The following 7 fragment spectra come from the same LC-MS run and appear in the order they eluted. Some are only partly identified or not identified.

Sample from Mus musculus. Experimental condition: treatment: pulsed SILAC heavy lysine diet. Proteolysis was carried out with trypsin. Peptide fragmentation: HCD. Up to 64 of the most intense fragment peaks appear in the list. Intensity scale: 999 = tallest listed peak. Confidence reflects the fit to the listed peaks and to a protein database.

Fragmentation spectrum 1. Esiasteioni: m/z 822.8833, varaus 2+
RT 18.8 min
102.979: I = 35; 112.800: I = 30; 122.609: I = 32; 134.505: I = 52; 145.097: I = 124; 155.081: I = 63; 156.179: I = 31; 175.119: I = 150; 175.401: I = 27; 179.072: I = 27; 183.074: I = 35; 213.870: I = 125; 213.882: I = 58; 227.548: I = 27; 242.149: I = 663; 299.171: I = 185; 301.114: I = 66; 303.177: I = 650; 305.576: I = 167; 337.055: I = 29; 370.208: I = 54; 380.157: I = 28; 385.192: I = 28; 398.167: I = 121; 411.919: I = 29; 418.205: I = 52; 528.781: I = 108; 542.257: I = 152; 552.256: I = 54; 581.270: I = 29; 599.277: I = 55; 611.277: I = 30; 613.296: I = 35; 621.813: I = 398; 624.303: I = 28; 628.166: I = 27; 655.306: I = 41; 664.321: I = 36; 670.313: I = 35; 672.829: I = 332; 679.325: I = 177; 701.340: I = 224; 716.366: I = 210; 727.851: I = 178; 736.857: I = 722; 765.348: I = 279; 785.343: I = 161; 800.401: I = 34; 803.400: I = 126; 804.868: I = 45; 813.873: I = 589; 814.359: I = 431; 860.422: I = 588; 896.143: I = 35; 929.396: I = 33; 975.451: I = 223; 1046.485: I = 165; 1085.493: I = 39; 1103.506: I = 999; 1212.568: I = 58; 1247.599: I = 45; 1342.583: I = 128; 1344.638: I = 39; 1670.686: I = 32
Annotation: no assignments
Ranked matches: not identified
Neutral mass: 1643.752 Da

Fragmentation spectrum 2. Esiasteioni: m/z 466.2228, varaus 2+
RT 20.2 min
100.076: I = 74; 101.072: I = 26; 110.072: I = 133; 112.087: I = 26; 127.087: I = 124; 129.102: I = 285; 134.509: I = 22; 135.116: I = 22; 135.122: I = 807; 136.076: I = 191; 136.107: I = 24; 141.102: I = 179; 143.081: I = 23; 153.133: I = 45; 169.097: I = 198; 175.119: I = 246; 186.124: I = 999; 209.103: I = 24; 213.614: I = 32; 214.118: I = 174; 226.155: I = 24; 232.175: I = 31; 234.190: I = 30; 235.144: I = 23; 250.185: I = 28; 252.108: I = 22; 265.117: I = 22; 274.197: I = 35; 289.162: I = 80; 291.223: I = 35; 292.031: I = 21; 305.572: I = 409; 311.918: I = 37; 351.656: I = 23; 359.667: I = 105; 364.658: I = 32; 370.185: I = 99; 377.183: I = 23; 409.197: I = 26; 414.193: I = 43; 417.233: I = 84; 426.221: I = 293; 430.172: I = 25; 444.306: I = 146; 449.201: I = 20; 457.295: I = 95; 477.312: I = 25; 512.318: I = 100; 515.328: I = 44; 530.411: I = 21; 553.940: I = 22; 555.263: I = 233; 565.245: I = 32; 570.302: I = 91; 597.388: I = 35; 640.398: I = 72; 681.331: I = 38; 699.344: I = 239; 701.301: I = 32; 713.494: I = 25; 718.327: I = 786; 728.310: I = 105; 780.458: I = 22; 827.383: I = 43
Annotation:
| m/z | ion |
|---|---|
| 175.119 | y1+ +R |
| 289.162 | y2+ +N |
| 426.221 | y3+ +H |
| 555.263 | y4+ +E |
| 718.327 | y5+ +Y |
| 359.667 | y5++ |
| 409.197 | y6++ +V |
| 214.118 | b2+ +NV |
| 377.183 | b3+ +Y |
| 701.301 | y5-NH3+ |
| 186.124 | a2+ |
| 252.108 | int HN |
| 430.172 | int YEH |
| 110.072 | immonium H |
| 112.087 | immonium R-NH3 |
| 136.076 | immonium Y |
Ranked matches: {"NVYEHNR": "99%"}
Elemental formula: C39H58N14O13; From protein: Myosin-binding protein C, fast-type (Mybpc2, Q5XKE0); Protein positions: 976-982; Species: Mus musculus; Neutral mass: 930.431 Da

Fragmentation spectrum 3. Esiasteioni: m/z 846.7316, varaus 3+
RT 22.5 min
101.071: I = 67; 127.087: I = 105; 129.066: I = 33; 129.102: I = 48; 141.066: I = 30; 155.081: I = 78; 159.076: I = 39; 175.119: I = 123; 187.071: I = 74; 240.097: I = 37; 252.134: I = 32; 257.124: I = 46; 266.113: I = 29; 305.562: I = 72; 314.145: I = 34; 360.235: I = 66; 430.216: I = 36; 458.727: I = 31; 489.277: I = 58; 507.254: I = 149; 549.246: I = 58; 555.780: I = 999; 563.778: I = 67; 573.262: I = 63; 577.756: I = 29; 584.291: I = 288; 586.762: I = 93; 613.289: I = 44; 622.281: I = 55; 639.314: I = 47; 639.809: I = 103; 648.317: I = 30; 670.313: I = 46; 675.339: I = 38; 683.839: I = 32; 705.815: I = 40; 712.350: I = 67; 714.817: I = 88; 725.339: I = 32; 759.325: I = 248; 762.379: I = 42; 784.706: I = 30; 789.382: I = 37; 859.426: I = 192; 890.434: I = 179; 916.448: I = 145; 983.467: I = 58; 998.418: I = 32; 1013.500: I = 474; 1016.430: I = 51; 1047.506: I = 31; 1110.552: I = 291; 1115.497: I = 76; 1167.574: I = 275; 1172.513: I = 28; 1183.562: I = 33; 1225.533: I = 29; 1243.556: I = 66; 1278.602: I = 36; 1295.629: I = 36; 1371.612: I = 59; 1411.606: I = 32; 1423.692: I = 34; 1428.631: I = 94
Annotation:
| m/z | ion |
|---|---|
| 175.119 | y1+ +R |
| 360.235 | y3+ +GK |
| 489.277 | y4+ +E |
| 675.339 | y6+ +GE |
| 762.379 | y7+ +S |
| 859.426 | y8+ +P |
| 430.216 | y8++ |
| 916.448 | y9+ +G |
| 458.727 | y9++ |
| 1013.500 | y10+ +P |
| 507.254 | y10++ |
| 1110.552 | y11+ +P |
| 555.780 | y11++ |
| 1167.574 | y12+ +G |
| 584.291 | y12++ |
| 1295.629 | y13+ +Q |
| 648.317 | y13++ |
| 683.839 | y14++ +A |
| 1423.692 | y15+ +G |
| 712.350 | y15++ |
| 890.434 | y19++ |
| 983.467 | y21++ +GE |
| 1047.506 | y22++ +K |
| 784.706 | y25+++ +SGN |
| 187.071 | b2+ +GE |
| 573.262 | b6+ |
| 759.325 | b8+ +GE |
| 1016.430 | b11+ +P(ox)GS |
| 1115.497 | b12+ +V |
| 1172.513 | b13+ +G |
| 586.762 | b13++ |
| 1243.556 | b14+ +A |
| 622.281 | b14++ |
| 1371.612 | b15+ +Q |
| 1428.631 | b16+ +G |
| 714.817 | b16++ |
| 1278.602 | y13-NH3+ |
| 639.314 | y13-H2O++ |
| 639.809 | y13-NH3++ |
| 998.418 | b11-H2O+ |
| 549.246 | b12-H2O++ |
| 577.756 | b13-H2O++ |
| 1225.533 | b14-H2O+ |
| 1411.606 | b16-NH3+ |
| 705.815 | b16-H2O++ |
| 159.076 | a2+ |
| 127.087 | int GP-CO |
| 129.066 | int GA |
| 155.081 | int GP |
| 252.134 | int GPP |
| 257.124 | int GAQ |
| 314.145 | int GAQG |
| 101.071 | immonium Q |
Ranked matches: {"GESGNKGEP(ox)GSVGAQGPPGPSGEEGKR": "70%", "none of these": "30%"}
Neutral mass: 2537.173 Da

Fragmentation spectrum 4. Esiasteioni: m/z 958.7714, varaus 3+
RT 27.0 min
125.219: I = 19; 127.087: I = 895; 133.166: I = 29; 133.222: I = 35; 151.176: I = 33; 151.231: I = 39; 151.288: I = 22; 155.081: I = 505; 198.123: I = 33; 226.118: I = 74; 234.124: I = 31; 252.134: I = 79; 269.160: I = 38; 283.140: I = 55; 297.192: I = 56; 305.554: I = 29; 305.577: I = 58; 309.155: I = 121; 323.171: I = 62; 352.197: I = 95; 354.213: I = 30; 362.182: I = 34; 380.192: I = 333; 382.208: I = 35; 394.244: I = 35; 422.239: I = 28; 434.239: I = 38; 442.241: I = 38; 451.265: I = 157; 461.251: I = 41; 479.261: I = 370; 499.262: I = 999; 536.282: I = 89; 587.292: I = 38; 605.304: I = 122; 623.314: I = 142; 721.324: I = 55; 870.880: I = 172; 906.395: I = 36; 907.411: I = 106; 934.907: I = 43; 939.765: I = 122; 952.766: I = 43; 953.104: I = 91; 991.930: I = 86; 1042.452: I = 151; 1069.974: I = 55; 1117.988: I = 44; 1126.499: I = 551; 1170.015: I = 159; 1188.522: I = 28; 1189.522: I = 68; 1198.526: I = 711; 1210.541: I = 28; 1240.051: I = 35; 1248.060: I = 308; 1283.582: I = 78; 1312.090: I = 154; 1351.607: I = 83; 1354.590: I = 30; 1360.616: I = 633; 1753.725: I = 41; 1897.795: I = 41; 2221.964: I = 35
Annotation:
| m/z | ion |
|---|---|
| 442.241 | y4+ |
| 499.262 | y5+ +G |
| 1042.452 | y11+ |
| 721.324 | y15++ |
| 870.880 | y18++ +P(ox)GE |
| 906.395 | y19++ +A |
| 934.907 | y20++ +G |
| 991.930 | y21++ +N |
| 1069.974 | y23++ +GV |
| 1126.499 | y24++ +P(ox) |
| 1170.015 | y25++ +S |
| 1198.526 | y26++ +G |
| 1248.060 | y27++ +V |
| 1283.582 | y28++ +A |
| 1312.090 | y29++ +G |
| 1360.616 | y30++ +P |
| 907.411 | y30+++ |
| 939.765 | y31+++ +P |
| 155.081 | b2+ +GP |
| 252.134 | b3+ +P |
| 309.155 | b4+ +G |
| 380.192 | b5+ +A |
| 479.261 | b6+ +V |
| 536.282 | b7+ +G |
| 623.314 | b8+ +S |
| 1188.522 | b27++ |
| 1117.988 | y24-NH3++ |
| 1189.522 | y26-H2O++ |
| 1351.607 | y30-H2O++ |
| 234.124 | b3-H2O+ |
| 362.182 | b5-H2O+ |
| 461.251 | b6-H2O+ |
| 605.304 | b8-H2O+ |
| 127.087 | a2+ |
| 352.197 | a5+ |
| 451.265 | a6+ |
| 952.766 | precursor-H2O+++ |
| 953.104 | precursor-NH3+++ |
| 226.118 | int PGA |
| 323.171 | int PPGA |
| 382.208 | int PGAVG |
| 422.239 | int PPGAV |
Ranked matches: {"GPPGAVGSP(ox)GVNGAP(ox)GEAGRDGNP(ox)GSDGPP(ox)GR": "70%", "none of these": "30%"}
Neutral mass: 2873.292 Da

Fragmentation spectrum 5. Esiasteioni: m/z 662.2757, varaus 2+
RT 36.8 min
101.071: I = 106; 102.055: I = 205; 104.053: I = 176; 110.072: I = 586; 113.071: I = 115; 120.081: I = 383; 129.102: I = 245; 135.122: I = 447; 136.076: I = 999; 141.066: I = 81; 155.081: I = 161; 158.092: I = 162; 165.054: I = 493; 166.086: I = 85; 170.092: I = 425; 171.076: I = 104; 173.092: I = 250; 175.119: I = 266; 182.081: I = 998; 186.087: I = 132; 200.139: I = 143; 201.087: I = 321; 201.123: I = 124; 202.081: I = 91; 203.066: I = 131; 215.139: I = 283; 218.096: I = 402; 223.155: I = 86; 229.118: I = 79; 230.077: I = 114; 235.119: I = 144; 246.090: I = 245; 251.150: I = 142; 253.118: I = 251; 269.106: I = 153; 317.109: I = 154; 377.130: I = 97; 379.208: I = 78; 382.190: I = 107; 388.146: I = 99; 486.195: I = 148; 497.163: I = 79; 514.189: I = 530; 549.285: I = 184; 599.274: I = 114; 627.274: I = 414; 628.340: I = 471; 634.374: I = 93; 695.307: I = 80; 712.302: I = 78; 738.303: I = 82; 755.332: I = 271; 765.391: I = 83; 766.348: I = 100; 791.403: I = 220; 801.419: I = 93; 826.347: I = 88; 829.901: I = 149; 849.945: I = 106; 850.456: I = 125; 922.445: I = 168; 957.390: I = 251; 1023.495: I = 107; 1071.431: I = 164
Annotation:
| m/z | ion |
|---|---|
| 182.081 | y1+ +Y |
| 253.118 | y2+ +A |
| 246.090 | b2+ +NM |
| 377.130 | b3+ +M |
| 514.189 | b4+ +H |
| 627.274 | b5+ +I |
| 755.332 | b6+ +Q |
| 957.390 | b8+ +SD |
| 1071.431 | b9+ +N |
| 497.163 | b4-NH3+ |
| 738.303 | b6-NH3+ |
| 218.096 | a2+ |
| 486.195 | a4+ |
| 599.274 | a5+ |
| 158.092 | int NA-CO |
| 186.087 | int NA |
| 202.081 | int DN-CO |
| 203.066 | int SD |
| 223.155 | int HI-CO |
| 230.077 | int DN |
| 251.150 | int HI |
| 269.106 | int MH |
| 317.109 | int SDN |
| 379.208 | int HIQ |
| 382.190 | int MHI |
| 388.146 | int SDNA |
| 101.071 | immonium Q |
| 104.053 | immonium M |
| 110.072 | immonium H |
| 136.076 | immonium Y |
Ranked matches: {"NMMHIQSDNAY": "99%"}
Elemental formula: C54H82N16O19S2; From protein: Nebulin (Neb, A0A571BF58); Protein positions: 1177-1187; Species: Mus musculus; Neutral mass: 1322.537 Da

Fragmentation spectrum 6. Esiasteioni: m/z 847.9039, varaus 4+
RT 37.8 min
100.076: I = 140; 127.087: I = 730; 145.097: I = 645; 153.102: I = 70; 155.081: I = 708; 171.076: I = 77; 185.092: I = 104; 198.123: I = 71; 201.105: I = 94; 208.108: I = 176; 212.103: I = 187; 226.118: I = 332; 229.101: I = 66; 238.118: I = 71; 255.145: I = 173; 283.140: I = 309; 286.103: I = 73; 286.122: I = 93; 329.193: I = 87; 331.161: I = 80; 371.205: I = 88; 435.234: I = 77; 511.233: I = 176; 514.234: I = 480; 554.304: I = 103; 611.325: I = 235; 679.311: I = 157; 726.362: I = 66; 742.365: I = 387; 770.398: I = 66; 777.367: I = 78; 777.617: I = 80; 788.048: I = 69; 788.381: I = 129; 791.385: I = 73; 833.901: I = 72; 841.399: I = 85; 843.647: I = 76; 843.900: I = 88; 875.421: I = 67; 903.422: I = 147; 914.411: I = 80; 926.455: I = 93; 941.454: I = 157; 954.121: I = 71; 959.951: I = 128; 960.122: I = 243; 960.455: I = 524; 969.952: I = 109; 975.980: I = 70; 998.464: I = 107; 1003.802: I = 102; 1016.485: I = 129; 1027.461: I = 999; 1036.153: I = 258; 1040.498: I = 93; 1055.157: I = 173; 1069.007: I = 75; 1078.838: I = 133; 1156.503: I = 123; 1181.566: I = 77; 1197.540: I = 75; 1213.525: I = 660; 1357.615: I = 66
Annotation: no assignments
Ranked matches: no confident match
Neutral mass: 3387.586 Da

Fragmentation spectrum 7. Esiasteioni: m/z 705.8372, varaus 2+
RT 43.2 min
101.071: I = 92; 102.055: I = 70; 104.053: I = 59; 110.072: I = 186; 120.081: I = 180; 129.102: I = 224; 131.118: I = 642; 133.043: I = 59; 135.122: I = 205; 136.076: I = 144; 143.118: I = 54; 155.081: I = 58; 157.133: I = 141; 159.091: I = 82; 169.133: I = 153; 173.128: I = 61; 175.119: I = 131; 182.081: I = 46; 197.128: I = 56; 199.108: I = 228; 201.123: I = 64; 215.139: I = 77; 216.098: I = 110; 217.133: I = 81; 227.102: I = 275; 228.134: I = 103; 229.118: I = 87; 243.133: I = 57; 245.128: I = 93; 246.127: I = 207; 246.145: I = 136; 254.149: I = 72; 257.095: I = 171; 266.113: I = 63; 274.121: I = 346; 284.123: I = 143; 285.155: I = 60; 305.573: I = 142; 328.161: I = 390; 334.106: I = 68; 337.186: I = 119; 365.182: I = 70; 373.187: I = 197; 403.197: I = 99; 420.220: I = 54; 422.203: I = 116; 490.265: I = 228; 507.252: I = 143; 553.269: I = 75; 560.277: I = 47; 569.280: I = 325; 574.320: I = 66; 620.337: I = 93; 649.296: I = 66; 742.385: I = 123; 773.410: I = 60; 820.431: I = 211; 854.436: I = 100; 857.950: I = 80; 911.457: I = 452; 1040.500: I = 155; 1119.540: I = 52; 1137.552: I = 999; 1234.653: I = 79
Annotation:
| m/z | ion |
|---|---|
| 175.119 | y1+ +R |
| 420.220 | y4+ +STG |
| 507.252 | y5+ +S |
| 620.337 | y6+ +L |
| 854.436 | y8+ +FS |
| 911.457 | y9+ +G |
| 1040.500 | y10+ +E |
| 1137.552 | y11+ +P |
| 569.280 | y11++ |
| 649.296 | y12++ +C(cam) |
| 274.121 | b2+ +LC(cam) |
| 403.197 | y4-NH3+ |
| 1119.540 | y11-H2O+ |
| 560.277 | y11-H2O++ |
| 246.127 | a2+ |
| 266.113 | int PEG-H2O |
| 284.123 | int PEG |
| 102.055 | immonium E |
| 120.081 | immonium F |
| 133.043 | immonium C(cam) |
Ranked matches: {"LC(cam)PEGFSLSSTGR": "99%"}
Elemental formula: C59H95N17O21S; From protein: Fibrillin-1 (Fbn1, Q61554); Protein positions: 2041-2053; Species: Mus musculus; Neutral mass: 1409.660 Da